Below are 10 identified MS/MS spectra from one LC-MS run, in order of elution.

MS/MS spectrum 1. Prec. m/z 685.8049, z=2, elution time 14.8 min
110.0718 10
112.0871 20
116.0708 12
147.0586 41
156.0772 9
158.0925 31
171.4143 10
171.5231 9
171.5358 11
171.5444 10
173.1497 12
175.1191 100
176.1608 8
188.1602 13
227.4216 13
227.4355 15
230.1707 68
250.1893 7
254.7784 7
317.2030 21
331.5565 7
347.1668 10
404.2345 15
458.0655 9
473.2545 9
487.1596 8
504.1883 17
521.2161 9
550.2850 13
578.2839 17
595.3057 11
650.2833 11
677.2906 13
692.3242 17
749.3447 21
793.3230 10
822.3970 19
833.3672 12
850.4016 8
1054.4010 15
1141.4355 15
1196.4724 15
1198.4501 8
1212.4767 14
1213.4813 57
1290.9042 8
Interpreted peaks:
mz,ion
175.12,y1
347.17,y3
521.22,y4
793.32,y7
1054.40,y9
317.20,b1
404.23,b2
578.28,b3
692.32,b4
749.34,b5
850.40,b6
1196.47,b9
158.09,y1-NH3
504.19,y4-NH3
833.37,b6-NH3
550.29,a3
822.40,a6
677.29,precursor-NH3++
112.09,imm R-NH3
230.17,tag ion
Interpretation: [+229.1629]-SSC[+71.0371]NGTC[+71.0371]GDR
Estimated probability: 0.90

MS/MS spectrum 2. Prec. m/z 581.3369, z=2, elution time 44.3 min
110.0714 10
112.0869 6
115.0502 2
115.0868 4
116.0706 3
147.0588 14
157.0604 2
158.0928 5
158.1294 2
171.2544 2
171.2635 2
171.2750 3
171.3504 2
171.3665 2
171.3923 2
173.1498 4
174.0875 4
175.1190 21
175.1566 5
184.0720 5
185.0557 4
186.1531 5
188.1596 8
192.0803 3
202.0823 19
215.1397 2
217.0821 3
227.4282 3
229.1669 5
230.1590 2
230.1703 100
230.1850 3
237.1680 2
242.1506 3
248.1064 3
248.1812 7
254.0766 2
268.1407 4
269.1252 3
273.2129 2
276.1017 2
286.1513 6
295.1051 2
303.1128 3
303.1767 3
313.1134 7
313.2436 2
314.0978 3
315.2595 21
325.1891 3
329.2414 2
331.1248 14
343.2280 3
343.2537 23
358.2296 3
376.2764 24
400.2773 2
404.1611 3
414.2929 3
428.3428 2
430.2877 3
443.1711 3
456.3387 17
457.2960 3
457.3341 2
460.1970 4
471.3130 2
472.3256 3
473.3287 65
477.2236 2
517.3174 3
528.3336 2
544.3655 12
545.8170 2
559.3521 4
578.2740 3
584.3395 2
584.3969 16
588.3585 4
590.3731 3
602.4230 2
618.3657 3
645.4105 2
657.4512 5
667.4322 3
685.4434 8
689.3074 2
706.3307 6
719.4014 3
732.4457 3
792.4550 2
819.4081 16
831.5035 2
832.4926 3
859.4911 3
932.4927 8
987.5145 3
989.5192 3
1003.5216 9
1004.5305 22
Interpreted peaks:
mz,ion
175.12,y1
303.18,y2
477.22,y3
578.27,y4
706.33,y5
819.41,y6
343.25,b1
456.34,b2
584.40,b3
685.44,b4
859.49,b5
158.09,y1-NH3
286.15,y2-NH3
460.20,y3-NH3
689.31,y5-NH3
667.43,b4-H2O
315.26,a1
428.34,a2
657.45,a4
404.16,internal-QTC[+71.0371]
112.09,imm R-NH3
230.17,tag ion
Interpretation: [+229.1629]-ILQTC[+71.0371]QR
Estimated probability: 0.90

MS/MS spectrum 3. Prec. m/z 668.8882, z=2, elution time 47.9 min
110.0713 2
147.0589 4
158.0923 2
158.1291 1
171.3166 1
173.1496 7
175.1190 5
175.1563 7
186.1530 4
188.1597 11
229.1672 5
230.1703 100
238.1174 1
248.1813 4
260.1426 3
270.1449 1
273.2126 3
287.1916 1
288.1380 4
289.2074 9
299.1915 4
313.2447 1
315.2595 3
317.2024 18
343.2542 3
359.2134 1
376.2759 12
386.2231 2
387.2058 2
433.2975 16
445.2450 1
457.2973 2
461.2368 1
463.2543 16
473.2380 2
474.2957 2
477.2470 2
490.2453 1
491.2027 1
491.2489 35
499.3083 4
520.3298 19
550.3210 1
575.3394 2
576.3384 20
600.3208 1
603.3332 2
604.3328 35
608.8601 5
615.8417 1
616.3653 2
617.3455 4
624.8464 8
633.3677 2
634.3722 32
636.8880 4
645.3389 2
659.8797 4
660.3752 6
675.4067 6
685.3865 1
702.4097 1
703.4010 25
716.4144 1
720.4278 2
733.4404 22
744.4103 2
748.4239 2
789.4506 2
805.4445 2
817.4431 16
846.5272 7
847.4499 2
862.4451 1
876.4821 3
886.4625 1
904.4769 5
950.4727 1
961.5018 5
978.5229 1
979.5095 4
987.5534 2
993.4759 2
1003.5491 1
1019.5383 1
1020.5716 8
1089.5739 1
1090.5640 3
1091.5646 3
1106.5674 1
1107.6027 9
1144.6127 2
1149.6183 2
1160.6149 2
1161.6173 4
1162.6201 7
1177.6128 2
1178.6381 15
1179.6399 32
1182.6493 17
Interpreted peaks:
mz,ion
376.28,y1
433.30,y2
520.33,y3
634.37,y4
733.44,y5
846.53,y6
1020.57,y7
317.20,b1
491.25,b2
604.33,b3
703.40,b4
817.44,b5
904.48,b6
961.50,b7
616.37,y4-H2O
617.35,y4-NH3
716.41,y5-NH3
1003.55,y7-NH3
473.24,b2-H2O
685.39,b4-H2O
886.46,b6-H2O
289.21,a1
463.25,a2
576.34,a3
675.41,a4
789.45,a5
876.48,a6
659.88,precursor-H2O++
660.38,precursor-NH3++
260.14,internal-C[+71.0371]L-CO
288.14,internal-C[+71.0371]L
387.21,internal-C[+71.0371]LV
230.17,tag ion
Interpretation: [+229.1629]-SC[+71.0371]LVNSGK[+229.1629]
Estimated probability: 0.90
Further peaks fit a co-eluting peptide: [TMT6plex]-LMTTGNNTVR (2+), giving y1 175.12, b2 474.30, b3 575.34, b6 847.45, y9 993.48, b9 1161.62

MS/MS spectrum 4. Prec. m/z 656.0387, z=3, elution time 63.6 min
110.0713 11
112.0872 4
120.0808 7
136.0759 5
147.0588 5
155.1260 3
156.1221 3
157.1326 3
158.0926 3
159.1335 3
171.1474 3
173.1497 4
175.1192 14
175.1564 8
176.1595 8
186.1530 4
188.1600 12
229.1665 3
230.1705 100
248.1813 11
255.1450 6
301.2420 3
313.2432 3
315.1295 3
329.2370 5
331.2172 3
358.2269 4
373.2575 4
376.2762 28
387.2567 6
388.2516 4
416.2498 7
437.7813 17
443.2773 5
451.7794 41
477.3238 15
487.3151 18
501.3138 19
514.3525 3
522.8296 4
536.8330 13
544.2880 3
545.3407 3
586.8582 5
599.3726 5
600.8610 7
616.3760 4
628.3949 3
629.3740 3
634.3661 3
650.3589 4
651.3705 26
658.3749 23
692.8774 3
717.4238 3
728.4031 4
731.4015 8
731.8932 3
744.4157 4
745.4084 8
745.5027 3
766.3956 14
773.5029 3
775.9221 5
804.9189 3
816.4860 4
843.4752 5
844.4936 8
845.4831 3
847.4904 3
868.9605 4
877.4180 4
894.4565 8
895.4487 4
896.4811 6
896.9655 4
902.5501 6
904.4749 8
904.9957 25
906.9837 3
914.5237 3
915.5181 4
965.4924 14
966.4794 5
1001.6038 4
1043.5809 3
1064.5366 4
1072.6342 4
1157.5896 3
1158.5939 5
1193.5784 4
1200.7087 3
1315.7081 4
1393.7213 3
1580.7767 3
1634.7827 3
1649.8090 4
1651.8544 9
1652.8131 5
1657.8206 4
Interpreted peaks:
mz,ion
376.28,y1
477.32,y2
651.37,y3
766.40,y4
894.46,y5
965.49,y6
416.25,b1
773.50,b2
387.26,b2++
902.55,b3
451.78,b3++
501.31,b4++
536.83,b5++
1200.71,b6
600.86,b6++
658.37,b7++
388.25,a1
650.36,precursor-NH3+++
315.13,internal-AQD
230.17,tag ion
Interpretation: [+229.1629]-WK[+229.1629]EVAQDC[+71.0371]TK[+229.1629]
Estimated probability: 0.90

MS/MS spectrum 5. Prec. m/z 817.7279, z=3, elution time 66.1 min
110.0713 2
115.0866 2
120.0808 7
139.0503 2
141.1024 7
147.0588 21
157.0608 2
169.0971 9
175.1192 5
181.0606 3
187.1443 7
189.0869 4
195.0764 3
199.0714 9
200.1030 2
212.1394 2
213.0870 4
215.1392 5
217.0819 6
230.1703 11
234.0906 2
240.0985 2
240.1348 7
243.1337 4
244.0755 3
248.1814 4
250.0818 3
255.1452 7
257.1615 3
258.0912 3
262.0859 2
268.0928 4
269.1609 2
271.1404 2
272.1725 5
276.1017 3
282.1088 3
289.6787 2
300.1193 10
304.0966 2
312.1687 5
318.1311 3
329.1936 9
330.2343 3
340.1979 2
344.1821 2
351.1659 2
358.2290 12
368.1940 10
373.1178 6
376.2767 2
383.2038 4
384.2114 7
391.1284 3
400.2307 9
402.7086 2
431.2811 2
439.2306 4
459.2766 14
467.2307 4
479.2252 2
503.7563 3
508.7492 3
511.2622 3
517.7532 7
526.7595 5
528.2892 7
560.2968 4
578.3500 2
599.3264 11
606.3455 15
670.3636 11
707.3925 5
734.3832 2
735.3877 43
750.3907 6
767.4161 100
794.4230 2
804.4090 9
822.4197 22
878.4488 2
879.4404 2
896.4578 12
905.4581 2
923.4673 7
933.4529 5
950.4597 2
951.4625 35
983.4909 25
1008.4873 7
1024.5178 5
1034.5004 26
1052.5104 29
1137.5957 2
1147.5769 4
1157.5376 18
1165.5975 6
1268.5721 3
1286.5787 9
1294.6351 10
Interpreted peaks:
mz,ion
175.12,y1
272.17,y2
329.19,y3
400.23,y4
528.29,y5
599.33,y6
670.36,y7
767.42,y8
384.21,y8++
896.46,y9
983.49,y10
1157.54,y11
1286.58,y12
358.23,b1
459.28,b2
606.35,b3
735.39,b4
822.42,b5
951.46,b6
1052.51,b7
1165.60,b8
1294.64,b9
255.15,y2-NH3
312.17,y3-NH3
383.20,y4-NH3
511.26,y5-NH3
750.39,y8-NH3
878.45,y9-H2O
879.44,y9-NH3
1268.57,y12-H2O
804.41,b5-H2O
933.45,b6-H2O
1034.50,b7-H2O
1147.58,b8-H2O
330.23,a1
431.28,a2
578.35,a3
707.39,a4
794.42,a5
923.47,a6
1024.52,a7
1137.60,a8
141.10,internal-PA-CO
169.10,internal-PA
187.14,internal-TL-CO
189.09,internal-ES-CO
199.07,internal-ES-H2O
200.10,internal-AQ
215.14,internal-TL
217.08,internal-ES
234.09,internal-C[+71.0371]S-CO
240.13,internal-PAA
243.13,internal-LE
244.08,internal-C[+71.0371]S-H2O
262.09,internal-C[+71.0371]S
271.14,internal-AAQ
276.10,internal-EC[+71.0371]-CO
300.12,internal-SET-H2O
304.10,internal-EC[+71.0371]
318.13,internal-SET
344.18,internal-ETL
368.19,internal-PAAQ
373.12,internal-EC[+71.0371]S-H2O
391.13,internal-EC[+71.0371]S
439.23,internal-PAAQA
120.08,imm F
230.17,tag ion
Interpretation: [+229.1629]-QTFESETLEC[+71.0371]SEPAAQAGPR
Estimated probability: 0.90

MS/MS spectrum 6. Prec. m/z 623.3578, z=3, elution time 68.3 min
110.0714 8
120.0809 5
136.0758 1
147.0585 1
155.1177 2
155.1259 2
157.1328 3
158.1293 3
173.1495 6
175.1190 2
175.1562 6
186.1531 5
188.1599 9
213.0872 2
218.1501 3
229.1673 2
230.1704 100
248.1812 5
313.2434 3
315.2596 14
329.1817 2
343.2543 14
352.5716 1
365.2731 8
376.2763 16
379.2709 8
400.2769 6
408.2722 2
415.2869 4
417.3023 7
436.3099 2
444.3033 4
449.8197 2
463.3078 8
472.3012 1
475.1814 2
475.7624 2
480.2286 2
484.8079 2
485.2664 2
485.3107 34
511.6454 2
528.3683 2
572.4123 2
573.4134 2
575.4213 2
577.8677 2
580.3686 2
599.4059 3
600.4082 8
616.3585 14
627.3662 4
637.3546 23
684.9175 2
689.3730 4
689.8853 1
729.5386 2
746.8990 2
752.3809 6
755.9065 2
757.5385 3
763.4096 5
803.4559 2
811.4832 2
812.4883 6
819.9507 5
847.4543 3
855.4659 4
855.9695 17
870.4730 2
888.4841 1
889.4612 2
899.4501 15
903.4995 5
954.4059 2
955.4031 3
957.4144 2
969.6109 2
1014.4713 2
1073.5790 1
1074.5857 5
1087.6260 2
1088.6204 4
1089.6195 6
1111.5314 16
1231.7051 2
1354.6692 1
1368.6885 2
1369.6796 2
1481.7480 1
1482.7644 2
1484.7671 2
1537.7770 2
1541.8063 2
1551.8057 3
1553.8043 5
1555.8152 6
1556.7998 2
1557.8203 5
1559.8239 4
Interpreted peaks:
mz,ion
376.28,y1
463.31,y2
637.35,y3
752.38,y4
899.45,y5
1014.47,y6
1111.53,y7
763.41,y9++
343.25,b1
400.28,b2
757.54,b3
379.27,b3++
969.61,b5
485.31,b5++
1231.71,b7
616.36,b7++
746.90,b9++
315.26,a1
729.54,a3
475.18,internal-PDFD
627.37,internal-GK[+229.1629]PD
120.08,imm F
230.17,tag ion
Interpretation: [+229.1629]-LGK[+229.1629]PDFDC[+71.0371]SK[+229.1629]
Estimated probability: 0.90

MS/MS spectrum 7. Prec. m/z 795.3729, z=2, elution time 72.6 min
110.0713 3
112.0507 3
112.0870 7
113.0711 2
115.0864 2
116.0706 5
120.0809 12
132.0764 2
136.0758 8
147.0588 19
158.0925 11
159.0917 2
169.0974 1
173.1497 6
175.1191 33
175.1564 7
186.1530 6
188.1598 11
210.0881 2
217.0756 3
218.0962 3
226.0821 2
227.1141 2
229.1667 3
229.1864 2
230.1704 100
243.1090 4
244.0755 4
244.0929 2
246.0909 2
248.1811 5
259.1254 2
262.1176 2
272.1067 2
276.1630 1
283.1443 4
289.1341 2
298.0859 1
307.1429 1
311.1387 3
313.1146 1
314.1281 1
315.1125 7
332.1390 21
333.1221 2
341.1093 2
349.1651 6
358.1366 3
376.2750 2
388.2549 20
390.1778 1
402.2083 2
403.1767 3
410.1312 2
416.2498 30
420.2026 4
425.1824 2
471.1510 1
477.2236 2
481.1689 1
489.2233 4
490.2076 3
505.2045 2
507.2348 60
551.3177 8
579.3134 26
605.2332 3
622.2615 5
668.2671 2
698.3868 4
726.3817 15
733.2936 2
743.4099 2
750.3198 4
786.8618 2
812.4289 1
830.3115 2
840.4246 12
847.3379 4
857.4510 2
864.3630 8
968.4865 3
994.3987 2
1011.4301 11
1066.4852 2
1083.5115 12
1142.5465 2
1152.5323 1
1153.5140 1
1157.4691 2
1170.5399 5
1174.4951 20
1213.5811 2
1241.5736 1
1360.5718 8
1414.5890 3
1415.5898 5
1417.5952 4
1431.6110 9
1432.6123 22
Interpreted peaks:
mz,ion
175.12,y1
349.17,y2
420.20,y3
507.23,y4
622.26,y5
750.32,y6
864.36,y7
1011.43,y8
1174.50,y9
416.25,b1
579.31,b2
726.38,b3
840.42,b4
968.49,b5
1083.51,b6
1170.54,b7
1241.57,b8
158.09,y1-NH3
332.14,y2-NH3
403.18,y3-NH3
489.22,y4-H2O
490.21,y4-NH3
605.23,y5-NH3
733.29,y6-NH3
847.34,y7-NH3
994.40,y8-NH3
1157.47,y9-NH3
1066.49,b6-NH3
1152.53,b7-H2O
1153.51,b7-NH3
388.25,a1
551.32,a2
698.39,a3
812.43,a4
1142.55,a7
1213.58,a8
786.86,precursor-NH3++
218.10,internal-AC[+71.0371]-CO
243.11,internal-NQ
244.09,internal-QD
246.09,internal-AC[+71.0371]
262.12,internal-FN
283.14,internal-YF-CO
311.14,internal-YF
315.11,internal-SAC[+71.0371]-H2O
333.12,internal-SAC[+71.0371]
358.14,internal-NQD
390.18,internal-FNQ
425.18,internal-YFN
505.20,internal-FNQD
112.09,imm R-NH3
120.08,imm F
136.08,imm Y
159.09,imm W
230.17,tag ion
Interpretation: [+229.1629]-WYFNQDSAC[+71.0371]R
Estimated probability: 0.90

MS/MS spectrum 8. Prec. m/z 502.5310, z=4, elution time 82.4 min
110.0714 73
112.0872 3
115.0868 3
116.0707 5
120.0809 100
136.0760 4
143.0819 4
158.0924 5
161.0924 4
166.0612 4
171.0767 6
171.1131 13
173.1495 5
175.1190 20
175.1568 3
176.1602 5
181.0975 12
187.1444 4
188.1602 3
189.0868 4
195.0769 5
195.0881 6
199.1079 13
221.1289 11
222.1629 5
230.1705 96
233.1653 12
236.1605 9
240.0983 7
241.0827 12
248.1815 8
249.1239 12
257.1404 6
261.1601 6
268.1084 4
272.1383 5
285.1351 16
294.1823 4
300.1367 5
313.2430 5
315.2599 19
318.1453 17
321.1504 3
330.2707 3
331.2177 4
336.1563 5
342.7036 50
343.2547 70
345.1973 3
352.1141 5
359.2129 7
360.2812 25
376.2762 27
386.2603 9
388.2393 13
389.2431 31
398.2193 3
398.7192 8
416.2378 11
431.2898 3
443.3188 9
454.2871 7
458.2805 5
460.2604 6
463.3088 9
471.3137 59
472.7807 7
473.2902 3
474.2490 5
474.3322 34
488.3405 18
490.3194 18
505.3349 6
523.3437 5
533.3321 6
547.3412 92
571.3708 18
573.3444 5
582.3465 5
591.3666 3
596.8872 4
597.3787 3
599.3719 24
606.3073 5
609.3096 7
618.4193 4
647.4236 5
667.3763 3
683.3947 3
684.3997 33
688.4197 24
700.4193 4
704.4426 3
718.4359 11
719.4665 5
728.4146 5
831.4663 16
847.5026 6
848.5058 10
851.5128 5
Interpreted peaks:
mz,ion
376.28,y1
490.32,y2
547.34,y3
684.40,y4
342.70,y4++
831.47,y5
416.24,y5++
472.78,y6++
343.25,b1
471.31,b2
599.37,b3
728.41,b4
473.29,y2-NH3
667.38,y4-NH3
454.29,b2-NH3
582.35,b3-NH3
315.26,a1
443.32,a2
700.42,a4
161.09,internal-ST-CO
171.08,internal-ST-H2O
189.09,internal-ST
195.09,internal-HG
221.13,internal-TF-CO
233.17,internal-FL-CO
249.12,internal-TF
257.14,internal-FH-CO
261.16,internal-FL
285.14,internal-FH
318.15,internal-STF-H2O
336.16,internal-STF
398.22,internal-LFH
110.07,imm H
120.08,imm F
230.17,tag ion
Interpretation: [TMT6plex]-LQQESTFLFHGNK[TMT6plex]
Estimated probability: 0.99

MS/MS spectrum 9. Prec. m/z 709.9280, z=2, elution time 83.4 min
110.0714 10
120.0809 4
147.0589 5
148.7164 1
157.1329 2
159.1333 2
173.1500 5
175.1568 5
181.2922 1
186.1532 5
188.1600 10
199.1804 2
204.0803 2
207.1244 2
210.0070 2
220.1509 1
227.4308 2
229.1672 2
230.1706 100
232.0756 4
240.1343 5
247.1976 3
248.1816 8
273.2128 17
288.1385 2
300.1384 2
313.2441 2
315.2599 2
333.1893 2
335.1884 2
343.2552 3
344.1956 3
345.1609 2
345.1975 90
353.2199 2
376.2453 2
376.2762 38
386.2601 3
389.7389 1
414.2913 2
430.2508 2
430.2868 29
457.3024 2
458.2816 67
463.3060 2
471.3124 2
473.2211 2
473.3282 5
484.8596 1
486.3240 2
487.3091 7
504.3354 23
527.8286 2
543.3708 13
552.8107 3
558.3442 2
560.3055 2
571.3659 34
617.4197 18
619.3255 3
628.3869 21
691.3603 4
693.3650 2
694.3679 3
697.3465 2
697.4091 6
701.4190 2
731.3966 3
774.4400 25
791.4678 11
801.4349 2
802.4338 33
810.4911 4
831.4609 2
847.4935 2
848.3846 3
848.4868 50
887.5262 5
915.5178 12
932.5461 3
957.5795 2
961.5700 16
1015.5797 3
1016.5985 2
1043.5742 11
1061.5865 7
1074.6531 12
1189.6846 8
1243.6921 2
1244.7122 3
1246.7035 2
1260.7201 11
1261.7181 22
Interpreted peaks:
mz,ion
376.28,y1
504.34,y2
617.42,y3
791.47,y4
848.49,y5
961.57,y6
1074.65,y7
345.20,b1
458.28,b2
571.37,b3
628.39,b4
802.43,b5
915.52,b6
1043.57,b7
486.32,y2-H2O
487.31,y2-NH3
774.44,y4-NH3
831.46,y5-NH3
430.29,a2
543.37,a3
887.53,a6
1015.58,a7
701.42,precursor-NH3++
204.08,internal-GC[+71.0371]-CO
232.08,internal-GC[+71.0371]
288.14,internal-C[+71.0371]L
345.16,internal-IGC[+71.0371]
473.22,internal-GC[+71.0371]LQ
230.17,tag ion
Interpretation: [+229.1629]-DLIGC[+71.0371]LQK[+229.1629]
Estimated probability: 0.90

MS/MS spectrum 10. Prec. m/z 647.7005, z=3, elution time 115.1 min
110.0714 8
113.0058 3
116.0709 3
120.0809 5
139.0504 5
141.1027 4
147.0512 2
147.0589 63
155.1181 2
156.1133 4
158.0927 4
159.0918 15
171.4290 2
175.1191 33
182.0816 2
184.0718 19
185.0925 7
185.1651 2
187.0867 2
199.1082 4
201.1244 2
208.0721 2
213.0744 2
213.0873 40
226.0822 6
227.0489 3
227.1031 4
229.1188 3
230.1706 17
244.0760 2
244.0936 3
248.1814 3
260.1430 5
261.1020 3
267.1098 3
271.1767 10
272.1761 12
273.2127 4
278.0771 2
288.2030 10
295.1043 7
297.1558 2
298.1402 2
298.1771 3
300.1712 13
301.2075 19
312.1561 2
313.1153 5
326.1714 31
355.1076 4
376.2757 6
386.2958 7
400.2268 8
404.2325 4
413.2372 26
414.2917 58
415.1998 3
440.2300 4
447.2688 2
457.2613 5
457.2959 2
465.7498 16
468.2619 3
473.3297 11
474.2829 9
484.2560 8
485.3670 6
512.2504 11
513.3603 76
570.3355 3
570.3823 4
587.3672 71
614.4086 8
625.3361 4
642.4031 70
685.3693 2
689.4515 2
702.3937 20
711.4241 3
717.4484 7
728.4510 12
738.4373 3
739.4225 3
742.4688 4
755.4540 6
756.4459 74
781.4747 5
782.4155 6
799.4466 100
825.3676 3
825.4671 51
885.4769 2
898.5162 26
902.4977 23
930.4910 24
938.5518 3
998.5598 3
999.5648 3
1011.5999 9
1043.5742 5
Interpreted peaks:
mz,ion
175.12,y1
288.20,y2
474.28,y3
587.37,y4
702.39,y5
799.45,y6
400.23,y6++
898.52,y7
1011.60,y8
301.21,b1
414.29,b2
513.36,b3
642.40,b4
756.45,b5
930.49,b6
1043.57,b7
158.09,y1-NH3
271.18,y2-NH3
457.26,y3-NH3
570.34,y4-NH3
685.37,y5-NH3
782.42,y6-NH3
738.44,b5-H2O
739.42,b5-NH3
273.21,a1
386.30,a2
485.37,a3
614.41,a4
728.45,a5
902.50,a6
185.09,internal-PD-CO
201.12,internal-VE-CO
213.09,internal-PD
226.08,internal-EN-H2O
229.12,internal-VE
244.09,internal-EN
272.18,internal-LW-CO
300.17,internal-LW
312.16,internal-VPD
326.17,internal-PDL
415.20,internal-DLW
484.26,internal-C[+71.0371]LVP
512.25,internal-PDLW
625.34,internal-PDLWI
159.09,imm W
230.17,tag ion
Interpretation: [+229.1629]-ALVENC[+71.0371]LVPDLWIR
Estimated probability: 0.90

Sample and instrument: Derived from Homo sapiens. Sample conditions: strain: HUDEP2; material: cells; mixed conditions: wild type and HBB knockout. Enzymatic digestion was performed using trypsin. Instrument = LTQ Orbitrap; fragmentation = HCD.